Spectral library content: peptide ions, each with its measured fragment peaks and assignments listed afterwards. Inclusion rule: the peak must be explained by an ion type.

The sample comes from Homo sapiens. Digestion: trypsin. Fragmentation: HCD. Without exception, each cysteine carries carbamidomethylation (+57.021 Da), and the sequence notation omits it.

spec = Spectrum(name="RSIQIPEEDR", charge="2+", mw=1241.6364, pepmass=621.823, mz_array=np.array([157.108, 158.092, 175.119, 290.145, 419.186, 485.285, 598.368, 613.312, 628.254, 645.282, 824.461, 925.510, 953.503, 999.506, 1068.527, 1086.542]), intensity_array=np.array([10, 10, 90, 62, 19, 12, 27, 100, 13, 21, 24, 14, 43, 9, 60, 24]), annotation=["y1-H2O", "y1-NH3", "y1", "y2", "y3", "b4", "b5", "parent-NH3(2+)", "y5-NH3", "y5", "b7", "a8", "b8", "y8", "b9", "y9"])
Confidence: high

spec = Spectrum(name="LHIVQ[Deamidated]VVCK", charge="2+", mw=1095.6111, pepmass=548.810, mz_array=np.array([84.081, 86.097, 110.071, 129.102, 130.086, 133.043, 147.113, 223.155, 251.149, 307.142, 342.202, 364.233, 406.210, 441.267, 733.385, 846.469]), intensity_array=np.array([20, 100, 85, 10, 5, 23, 15, 51, 84, 28, 6, 16, 6, 7, 6, 20]), annotation=["immonium K-NH3", "immonium L/I", "immonium H", "y1-H2O", "y1-NH3", "immonium C(cam)", "y1", "a2", "b2", "y2", "internal IVQ[Deamidated]", "b3", "y3", "internal IVQ[Deamidated]V", "y6", "y7"])
Confidence: high